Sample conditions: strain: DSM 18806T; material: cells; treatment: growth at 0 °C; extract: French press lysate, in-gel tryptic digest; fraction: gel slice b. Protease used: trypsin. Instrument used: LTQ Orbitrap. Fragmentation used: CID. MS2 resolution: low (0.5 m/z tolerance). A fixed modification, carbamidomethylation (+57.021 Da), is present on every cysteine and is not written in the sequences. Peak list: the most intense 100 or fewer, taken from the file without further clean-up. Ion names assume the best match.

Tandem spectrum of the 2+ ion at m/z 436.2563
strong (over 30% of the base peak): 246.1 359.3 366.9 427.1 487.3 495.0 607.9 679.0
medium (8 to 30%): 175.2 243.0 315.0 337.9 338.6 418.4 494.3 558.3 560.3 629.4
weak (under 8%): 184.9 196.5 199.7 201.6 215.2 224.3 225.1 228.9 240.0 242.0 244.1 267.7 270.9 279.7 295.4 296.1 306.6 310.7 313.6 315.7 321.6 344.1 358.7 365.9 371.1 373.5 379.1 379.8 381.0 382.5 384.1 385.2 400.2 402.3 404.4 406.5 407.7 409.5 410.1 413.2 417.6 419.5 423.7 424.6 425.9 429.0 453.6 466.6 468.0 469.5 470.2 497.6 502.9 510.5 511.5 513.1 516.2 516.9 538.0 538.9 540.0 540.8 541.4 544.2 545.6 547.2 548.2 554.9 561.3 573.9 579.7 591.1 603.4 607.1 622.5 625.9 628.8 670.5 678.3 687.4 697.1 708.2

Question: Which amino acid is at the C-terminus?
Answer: R = arginine.

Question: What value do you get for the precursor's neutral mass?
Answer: Neutral mass = 2 × (m/z − 1.00728) = 870.498 Da.

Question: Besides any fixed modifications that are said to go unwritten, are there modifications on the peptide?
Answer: No, none.

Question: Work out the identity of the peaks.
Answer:
- y1, 175.2
- y2, 246.1
- y3, 359.3
- y4, 487.3
- y5, 558.3
- y6, 629.4
- y5-17, 541.4
- b2-18, 225.1
- a2, 215.2
- parent-18^2, 427.1

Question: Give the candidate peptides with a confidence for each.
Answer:
1. ELAAQIAR (very high)

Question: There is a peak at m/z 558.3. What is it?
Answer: Assignment for m/z 558.3: y5, i.e. the last 5 residues (AQIAR), charge 1+.